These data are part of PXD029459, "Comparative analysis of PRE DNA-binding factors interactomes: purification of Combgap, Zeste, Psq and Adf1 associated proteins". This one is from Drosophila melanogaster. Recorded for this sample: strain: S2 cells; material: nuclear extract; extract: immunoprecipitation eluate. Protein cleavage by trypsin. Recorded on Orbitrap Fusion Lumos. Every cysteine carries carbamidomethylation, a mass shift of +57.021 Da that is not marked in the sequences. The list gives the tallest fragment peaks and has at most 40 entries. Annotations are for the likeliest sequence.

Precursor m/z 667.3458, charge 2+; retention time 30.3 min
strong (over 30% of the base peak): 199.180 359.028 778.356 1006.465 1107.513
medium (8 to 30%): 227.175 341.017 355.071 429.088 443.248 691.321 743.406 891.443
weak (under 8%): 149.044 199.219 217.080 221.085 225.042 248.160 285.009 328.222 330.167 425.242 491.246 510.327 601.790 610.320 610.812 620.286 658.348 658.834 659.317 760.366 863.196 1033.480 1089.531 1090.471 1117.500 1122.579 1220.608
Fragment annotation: y2 248.160; y4 491.246; y5 620.286; y6 691.321; y7 778.356; y8 891.443; y9 1006.465; y10 1107.513; y11 1220.608; b2 227.175; b3 328.222; b4 443.248; y11-H2O²⁺ 601.790; b4-H2O 425.242; a2 199.180; precursor-NH3²⁺ 658.834; int. TD 217.080; int. LTD 330.167
Best match: LLTDISAENETK
Reliability: high, 99%
PTMs: none
Calculated monoisotopic mass: 1332.6773 Da
Mass error: -0.2 ppm
Order taken from the database: N9-E10, T11-K12